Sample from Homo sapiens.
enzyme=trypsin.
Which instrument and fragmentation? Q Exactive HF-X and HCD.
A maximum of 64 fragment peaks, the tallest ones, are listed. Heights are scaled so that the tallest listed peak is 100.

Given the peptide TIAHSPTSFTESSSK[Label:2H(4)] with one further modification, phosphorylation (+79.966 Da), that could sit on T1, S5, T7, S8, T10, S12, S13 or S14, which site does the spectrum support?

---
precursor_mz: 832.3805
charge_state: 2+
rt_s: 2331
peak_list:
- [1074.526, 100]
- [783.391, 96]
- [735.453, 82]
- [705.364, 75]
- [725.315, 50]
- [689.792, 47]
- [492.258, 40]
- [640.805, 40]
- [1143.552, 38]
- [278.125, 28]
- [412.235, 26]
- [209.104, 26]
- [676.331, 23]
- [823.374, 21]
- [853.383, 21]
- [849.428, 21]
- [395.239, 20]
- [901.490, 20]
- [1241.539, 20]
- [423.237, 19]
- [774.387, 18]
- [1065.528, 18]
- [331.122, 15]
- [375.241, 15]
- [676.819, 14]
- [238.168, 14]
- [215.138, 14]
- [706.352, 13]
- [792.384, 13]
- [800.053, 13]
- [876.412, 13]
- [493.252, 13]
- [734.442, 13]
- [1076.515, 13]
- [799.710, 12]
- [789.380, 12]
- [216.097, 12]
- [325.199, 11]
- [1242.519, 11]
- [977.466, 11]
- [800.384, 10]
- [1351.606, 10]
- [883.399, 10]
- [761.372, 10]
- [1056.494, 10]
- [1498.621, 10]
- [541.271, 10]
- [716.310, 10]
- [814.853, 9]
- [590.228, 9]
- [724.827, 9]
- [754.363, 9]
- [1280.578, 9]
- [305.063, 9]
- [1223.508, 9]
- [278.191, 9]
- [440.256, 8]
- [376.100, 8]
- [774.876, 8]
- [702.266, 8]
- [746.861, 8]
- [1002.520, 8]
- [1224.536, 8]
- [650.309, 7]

The site is S5: TIAHS[Phospho]PTSFTESSSK[Label:2H(4)]. The observation of b5 at 590.228, y9 at 977.466 and y10 at 1074.526 is consistent with S5 and inconsistent with T7. A fit to y8 at 876.412, y9 at 977.466 and y10 at 1074.526 is obtained with S5 and not with S8. The evidence from y12^2+ at 689.792, y13^2+ at 725.315 and y11 at 1241.539 fits S5 and not T1.

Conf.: 99%
Fragment matches: {"y2": 238.168, "y3": 325.199, "y4": 412.235, "y5": 541.271, "y7": 789.380, "y8": 876.412, "y9": 977.466, "y10": 1074.526, "y11": 1241.539, "y12^2+": 689.792, "y13^2+": 725.315, "b2": 215.138, "b4": 423.237, "b5": 590.228, "y10-18": 1056.494, "y11-98": 1143.552, "y11-18": 1223.508, "y12-98": 1280.578, "y12-98^2+": 640.805, "y13-98^2+": 676.331, "y13-18^2+": 716.310, "b5-98": 492.258, "a4": 395.239, "p-98^2+": 783.391, "p-18^2+": 823.374, "int AH": 209.104, "int HS[Phospho]": 305.063, "int AHS[Phospho]": 376.100}